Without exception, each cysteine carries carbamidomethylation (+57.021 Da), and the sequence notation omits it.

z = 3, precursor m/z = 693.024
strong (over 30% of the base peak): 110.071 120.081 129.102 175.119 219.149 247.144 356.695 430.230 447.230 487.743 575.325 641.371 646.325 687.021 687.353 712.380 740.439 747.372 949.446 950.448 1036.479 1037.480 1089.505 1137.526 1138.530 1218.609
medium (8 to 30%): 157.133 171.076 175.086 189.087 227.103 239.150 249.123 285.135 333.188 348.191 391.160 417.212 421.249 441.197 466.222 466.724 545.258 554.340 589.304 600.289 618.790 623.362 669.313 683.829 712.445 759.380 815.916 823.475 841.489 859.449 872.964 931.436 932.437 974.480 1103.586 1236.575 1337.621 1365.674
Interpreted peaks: 175.119 y(1) | 333.188 y(3) | 447.230 y(4) | 575.325 y(5) | 712.380 y(6) | 356.695 y(6) 2+ | 859.449 y(7) | 430.230 y(7) 2+ | 974.480 y(8) | 487.743 y(8) 2+ | 1089.505 y(9) | 545.258 y(9) 2+ | 1236.575 y(10) | 618.790 y(10) 2+ | 1337.621 y(11) | 669.313 y(11) 2+ | 554.340 b(6) | 641.371 b(7) | 740.439 b(8) | 841.489 b(9) | 421.249 b(9) 2+ | 1103.586 b(11) | 1218.609 b(12) | 1365.674 b(13) | 815.916 b(15) 2+ | 239.150 b(2)-NH3 | 120.081 b(2)-NH3 2+ | 623.362 b(7)-H2O | 823.475 b(9)-H2O | 712.445 a(8) | 687.021 precursor-H2O 3+ | 687.353 precursor-NH3 3+ | 249.123 internal-TF | 285.135 internal-FH | 348.191 internal-VTF | 110.071 immonium H
Peptide call: VRGAVASVTFDDFHKNSAR
Assignment confidence: 0.99
Runners-up: none close
Modified residues: none
Elemental formula: C90H141N29O28
Calculated monoisotopic mass: 2076.0501 Da
Explained intensity: 58%
Bond coverage: 12 of 18
Organism: Homo sapiens
Precursor neutral mass: 2076.050 Da

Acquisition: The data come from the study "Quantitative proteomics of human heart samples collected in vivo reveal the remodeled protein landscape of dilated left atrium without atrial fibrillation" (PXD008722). Source organism: Homo sapiens. Experimental condition: material: right atrium biopsy; clinical group: mitral valve regurgitation; fraction: 2. Proteins were cut into peptides with trypsin. The fragmentation method was HCD, and the measurements were made on Q Exactive.